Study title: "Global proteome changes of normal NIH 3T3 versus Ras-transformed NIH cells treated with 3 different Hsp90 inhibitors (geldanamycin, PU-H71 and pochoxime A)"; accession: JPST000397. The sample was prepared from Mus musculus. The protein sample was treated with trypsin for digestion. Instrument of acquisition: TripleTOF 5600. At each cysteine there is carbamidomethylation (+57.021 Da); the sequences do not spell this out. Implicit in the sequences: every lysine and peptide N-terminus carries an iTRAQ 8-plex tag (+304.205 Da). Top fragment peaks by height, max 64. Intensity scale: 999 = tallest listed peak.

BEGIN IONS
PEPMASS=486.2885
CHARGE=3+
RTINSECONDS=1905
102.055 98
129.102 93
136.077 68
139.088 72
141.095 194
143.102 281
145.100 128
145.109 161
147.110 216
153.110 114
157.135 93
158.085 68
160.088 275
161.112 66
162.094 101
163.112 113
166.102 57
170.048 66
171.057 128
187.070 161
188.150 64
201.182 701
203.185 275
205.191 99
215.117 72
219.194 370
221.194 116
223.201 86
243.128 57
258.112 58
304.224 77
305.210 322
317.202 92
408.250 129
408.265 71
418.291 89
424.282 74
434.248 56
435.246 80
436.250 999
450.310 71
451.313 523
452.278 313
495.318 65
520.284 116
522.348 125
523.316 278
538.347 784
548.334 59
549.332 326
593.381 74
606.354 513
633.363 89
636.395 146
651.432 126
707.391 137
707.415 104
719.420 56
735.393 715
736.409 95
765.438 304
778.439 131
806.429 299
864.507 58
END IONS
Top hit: MLGEALSK
Conf.: 0.99
Elemental formula: C50[13C]14H113N15[15N]2O18S
Calculated mass: 1455.8581 Da
Bonds covered: 7 of 7
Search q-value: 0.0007
Precursor neutral mass: 1455.844 Da
Fragment matches: 436.250 b1; 538.347 y2; 735.393 b4; 451.313 y1; 606.354 b3; 549.332 b2; 305.210 cleaved tag; 806.429 b5; 778.439 a5; 408.250 a1; 651.432 y3; 102.055 immonium E